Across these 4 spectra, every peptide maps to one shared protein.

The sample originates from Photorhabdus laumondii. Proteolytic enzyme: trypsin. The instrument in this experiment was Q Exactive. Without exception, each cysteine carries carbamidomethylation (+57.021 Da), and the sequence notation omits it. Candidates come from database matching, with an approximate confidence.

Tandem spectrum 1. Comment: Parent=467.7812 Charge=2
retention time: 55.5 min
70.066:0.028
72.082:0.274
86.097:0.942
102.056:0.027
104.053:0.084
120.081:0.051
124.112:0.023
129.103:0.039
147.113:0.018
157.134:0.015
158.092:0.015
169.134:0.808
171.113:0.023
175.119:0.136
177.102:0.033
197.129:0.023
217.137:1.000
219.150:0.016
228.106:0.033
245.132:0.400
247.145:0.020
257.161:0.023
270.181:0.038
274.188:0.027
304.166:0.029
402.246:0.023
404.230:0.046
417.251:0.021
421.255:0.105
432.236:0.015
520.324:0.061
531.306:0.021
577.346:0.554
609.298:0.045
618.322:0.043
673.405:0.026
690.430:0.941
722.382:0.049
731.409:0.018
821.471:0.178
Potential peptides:
1. LMLGVFVR [0.99]
Peak labels: 72.082 immonium V, 86.097 immonium L/I, 104.053 immonium M, 120.081 immonium F, 158.092 y1-NH3, 171.113 int LG, 175.119 y1, 217.137 a2, 219.150 int VF-CO, 245.132 b2, 247.145 int VF, 257.161 y2-NH3, 270.181 int LGV, 274.188 y2, 304.166 int GVF, 404.230 y3-NH3, 417.251 int LGVF, 421.255 y3, 520.324 y4, 577.346 y5, 673.405 y6-NH3, 690.430 y6, 821.471 y7

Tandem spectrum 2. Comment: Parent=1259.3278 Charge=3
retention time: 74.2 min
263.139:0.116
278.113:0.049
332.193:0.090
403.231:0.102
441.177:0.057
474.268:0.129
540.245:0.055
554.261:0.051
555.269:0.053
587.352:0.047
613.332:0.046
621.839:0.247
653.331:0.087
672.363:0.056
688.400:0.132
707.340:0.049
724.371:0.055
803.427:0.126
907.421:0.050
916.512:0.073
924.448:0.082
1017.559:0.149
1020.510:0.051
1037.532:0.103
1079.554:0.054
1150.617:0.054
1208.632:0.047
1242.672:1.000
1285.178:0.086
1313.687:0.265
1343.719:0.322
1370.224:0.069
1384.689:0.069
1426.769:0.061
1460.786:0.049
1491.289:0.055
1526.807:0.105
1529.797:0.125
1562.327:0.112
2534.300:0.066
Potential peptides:
1. VYYNLAAELLGPRPDVSLSSTWTPQTLDTLAAGQK [0.99]
Peak labels: 263.139 b2, 278.113 int YN, 332.193 y3, 403.231 y4, 441.177 int YYN, 474.268 y5, 540.245 b4, 554.261 int YYNL, 587.352 y6, 613.332 y12-NH3^2, 621.839 y12^2, 653.331 b5, 672.363 y13^2, 688.400 y7, 707.340 b6-NH3, 724.371 b6, 803.427 y8, 907.421 b8-NH3, 916.512 y9, 924.448 b8, 1017.559 y10, 1020.510 b9-NH3, 1037.532 b9, 1150.617 b10, 1242.672 y12, 1285.178 y24^2, 1313.687 y25^2, 1343.719 y13, 1370.224 y26^2, 1426.769 y27^2, 1460.786 b13, 1491.289 y28^2, 1526.807 y29^2, 1529.797 y14, 1562.327 y30^2, 2534.300 b23

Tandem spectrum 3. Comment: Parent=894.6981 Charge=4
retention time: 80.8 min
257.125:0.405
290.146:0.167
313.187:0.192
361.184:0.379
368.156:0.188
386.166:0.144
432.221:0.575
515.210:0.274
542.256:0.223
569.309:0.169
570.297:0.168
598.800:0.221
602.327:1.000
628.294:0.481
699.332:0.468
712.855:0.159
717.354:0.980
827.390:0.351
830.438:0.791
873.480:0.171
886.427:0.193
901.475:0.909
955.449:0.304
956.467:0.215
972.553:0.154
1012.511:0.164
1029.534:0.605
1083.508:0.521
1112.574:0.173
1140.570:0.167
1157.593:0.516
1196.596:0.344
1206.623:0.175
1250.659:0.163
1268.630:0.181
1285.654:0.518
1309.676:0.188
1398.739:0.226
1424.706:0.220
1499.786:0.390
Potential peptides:
1. AGQEELAQQQLLDMSSYAITLQQQALDGLAADR [0.99]
Peak labels: 257.125 b3, 290.146 y2, 313.187 int LAQ, 361.184 y3, 368.156 b4-H2O, 386.166 b4, 432.221 y4, 515.210 b5, 570.297 y11-H2O^2, 602.327 y6, 628.294 b6, 699.332 b7, 717.354 y7, 827.390 b8, 830.438 y8, 901.475 y9, 955.449 b9, 956.467 b9 M+1, 1012.511 y10-NH3, 1029.534 y10, 1083.508 b10, 1140.570 y11-NH3, 1157.593 y11, 1196.596 b11, 1268.630 y12-NH3, 1285.654 y12, 1309.676 b12, 1398.739 y13, 1424.706 b13, 1499.786 y14

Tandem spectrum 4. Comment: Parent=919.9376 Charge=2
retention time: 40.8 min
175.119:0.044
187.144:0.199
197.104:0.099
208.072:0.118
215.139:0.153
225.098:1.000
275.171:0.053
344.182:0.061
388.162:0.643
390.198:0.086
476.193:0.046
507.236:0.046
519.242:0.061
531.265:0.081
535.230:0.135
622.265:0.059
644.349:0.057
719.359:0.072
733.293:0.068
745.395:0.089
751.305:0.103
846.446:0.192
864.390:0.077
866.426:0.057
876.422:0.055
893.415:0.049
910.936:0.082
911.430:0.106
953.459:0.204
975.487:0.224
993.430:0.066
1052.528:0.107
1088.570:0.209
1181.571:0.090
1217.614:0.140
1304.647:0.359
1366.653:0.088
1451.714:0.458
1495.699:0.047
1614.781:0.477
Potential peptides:
1. SHYFSELETTLNQNR [0.99]
Peak labels: 175.119 y1, 187.144 int TL-CO, 197.104 a2, 215.139 int TL, 225.098 b2, 344.182 int LET, 388.162 b3, 507.236 a4, 531.265 y4, 535.230 b4, 622.265 b5, 644.349 y5, 733.293 b6-H2O, 745.395 y6, 751.305 b6, 846.446 y7, 864.390 b7, 876.422 y14^2, 910.936 precursor-H2O^2, 911.430 precursor-NH3^2, 975.487 y8, 993.430 b8, 1088.570 y9, 1217.614 y10, 1304.647 y11, 1451.714 y12, 1614.781 y13

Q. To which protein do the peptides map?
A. Insecticidal toxin complex protein TccB (GPY51_13265, A0A6L9JTC1).